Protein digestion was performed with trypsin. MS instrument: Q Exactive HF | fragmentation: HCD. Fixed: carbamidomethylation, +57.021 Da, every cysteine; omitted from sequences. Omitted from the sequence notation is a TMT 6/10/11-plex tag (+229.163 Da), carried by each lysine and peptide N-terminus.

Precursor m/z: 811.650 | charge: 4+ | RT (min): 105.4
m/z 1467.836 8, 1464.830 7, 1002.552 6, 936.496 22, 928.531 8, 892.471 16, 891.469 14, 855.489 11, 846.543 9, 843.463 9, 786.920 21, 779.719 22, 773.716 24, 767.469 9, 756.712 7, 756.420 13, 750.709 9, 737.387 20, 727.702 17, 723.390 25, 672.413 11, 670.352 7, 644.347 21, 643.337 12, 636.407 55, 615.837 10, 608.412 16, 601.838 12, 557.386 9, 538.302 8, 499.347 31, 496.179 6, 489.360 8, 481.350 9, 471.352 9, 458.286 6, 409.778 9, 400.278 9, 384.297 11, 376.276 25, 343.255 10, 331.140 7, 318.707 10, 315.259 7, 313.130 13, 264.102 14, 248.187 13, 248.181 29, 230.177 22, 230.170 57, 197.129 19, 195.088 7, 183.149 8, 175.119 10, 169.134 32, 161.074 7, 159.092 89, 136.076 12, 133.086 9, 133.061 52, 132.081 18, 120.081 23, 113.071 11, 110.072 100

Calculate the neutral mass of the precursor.
The expression (m/z − 1.00728) × 4 evaluates to 3242.571 Da.

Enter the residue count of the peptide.
The peptide is 28 residues long.

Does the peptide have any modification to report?
No reportable modification.

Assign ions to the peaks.
ion	m/z
y1 +N	133.06
y2 +M	264.10
b1 +L	343.26
b2 +G	400.28
b3 +V	499.35
b4 +H	636.41
b4++	318.71
b6 +PL	846.54
b9++ +SCH	615.84
b10++ +G	644.35
b11++ +W	737.39
b12++ +V	786.92
b13++ +L	843.46
b15++ +GE	936.50
b16+++ +H	670.35
b18+++ +GD	727.70
b19+++ +S	756.71
b7-H2O++	458.29
b8-H2O++	538.30
a1	315.26
a3	471.35
a4	608.41
internal VP-CO	169.13
internal HG	195.09
internal VP	197.13
internal WSG-H2O	313.13
internal WSG	331.14
imm H	110.07
imm W	159.09
cleaved tag	230.17

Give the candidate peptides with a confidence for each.
LGVHPLSCHGWVLGEHGDSSVPVWSGMN
Confidence: 99%

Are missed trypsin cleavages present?
No missed sites.

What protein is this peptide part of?
L-lactate dehydrogenase A chain (LDHA, P00338), residues 178 to 205.